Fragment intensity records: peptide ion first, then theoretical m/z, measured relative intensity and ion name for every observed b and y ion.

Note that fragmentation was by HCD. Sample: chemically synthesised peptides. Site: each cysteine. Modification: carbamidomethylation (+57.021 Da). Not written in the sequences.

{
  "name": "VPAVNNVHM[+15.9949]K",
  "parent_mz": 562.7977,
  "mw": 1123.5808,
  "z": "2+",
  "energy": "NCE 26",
  "data": [[197.1284, 11, "b2"], [268.1656, 11, "b3"], [294.1482, 8, "y2"], [367.2340, 3, "b4"], [431.2071, 7, "y3"], [464.7371, 4, "y8 2+"], [513.2635, 100, "y9 2+"], [758.3614, 10, "y6"], [831.4471, 4, "b8"], [857.4298, 7, "y7"], [928.4669, 16, "y8"], [1025.5197, 5, "y9"]]
}

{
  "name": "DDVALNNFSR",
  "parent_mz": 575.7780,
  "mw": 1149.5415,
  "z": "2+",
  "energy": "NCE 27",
  "data": [[175.1190, 7, "y1"], [231.0612, 30, "b2"], [262.1510, 6, "y2"], [330.1296, 53, "b3"], [375.6983, 3, "y6 2+"], [401.1667, 30, "b4"], [409.2194, 6, "y3"], [411.2169, 3, "y7 2+"], [460.7511, 7, "y8 2+"], [514.2507, 5, "b5"], [523.2623, 14, "y4"], [637.3052, 71, "y5"], [750.3893, 76, "y6"], [821.4265, 100, "y7"], [920.4948, 8, "y8"]]
}

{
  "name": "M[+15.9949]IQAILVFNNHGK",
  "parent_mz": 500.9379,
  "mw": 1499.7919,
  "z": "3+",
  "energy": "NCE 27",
  "data": [[147.1128, 16, "y1"], [261.1267, 19, "b2"], [341.1932, 16, "y3"], [358.6774, 27, "y6 2+"], [389.1853, 7, "b3"], [408.2116, 30, "y7 2+"], [464.7536, 32, "y8 2+"], [521.2957, 8, "y9 2+"], [556.8142, 24, "y10 2+"], [569.2791, 35, "y5"], [573.3065, 41, "b5"], [620.8435, 47, "y11 2+"], [686.3906, 19, "b6"], [716.3475, 100, "y6"], [815.4158, 53, "y7"], [928.4999, 31, "y8"], [1041.5840, 5, "y9"], [1112.6211, 5, "y10"]]
}

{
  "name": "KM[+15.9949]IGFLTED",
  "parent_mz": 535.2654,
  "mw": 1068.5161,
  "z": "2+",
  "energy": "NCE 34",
  "data": [[134.0448, 100, "y1"], [263.0874, 52, "y2"], [276.1376, 24, "b2"], [364.1351, 39, "y3"], [389.2217, 30, "b3"], [404.2253, 18, "b7 2+"], [446.2432, 21, "b4"], [477.2191, 6, "y4"], [593.3116, 97, "b5"], [706.3956, 67, "b6"], [807.4433, 33, "b7"], [936.4859, 6, "b8"]]
}